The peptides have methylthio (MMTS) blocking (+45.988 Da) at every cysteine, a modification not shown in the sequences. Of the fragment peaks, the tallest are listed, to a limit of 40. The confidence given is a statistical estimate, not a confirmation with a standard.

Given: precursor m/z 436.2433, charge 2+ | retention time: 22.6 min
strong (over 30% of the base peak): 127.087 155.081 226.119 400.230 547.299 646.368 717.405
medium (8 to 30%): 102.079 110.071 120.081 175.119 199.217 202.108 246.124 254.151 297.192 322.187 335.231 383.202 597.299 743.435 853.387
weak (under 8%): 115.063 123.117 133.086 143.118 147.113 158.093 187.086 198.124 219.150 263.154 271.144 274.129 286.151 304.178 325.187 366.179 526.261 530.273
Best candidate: (+26.02)-AGAVFPQR
Confidence: strong, 85%
Alternatives: something unlisted - very weak, 15%
Theoretical neutral mass: 870.4712 Da
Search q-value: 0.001
Fragment matches: 120.081 imm. F, 127.087 a2, 155.081 b2, 158.093 y1-NH3, 175.119 y1, 198.124 a3, 226.119 b3, 286.151 y2-NH3, 297.192 a4, 325.187 b4, 383.202 y3-NH3, 400.230 y3, 530.273 y4-NH3, 547.299 y4, 646.368 y5, 717.405 y6

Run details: The sample material stems from Arabidopsis thaliana. The proteins had been digested by trypsin. The instrument used was Orbitrap Exploris 480.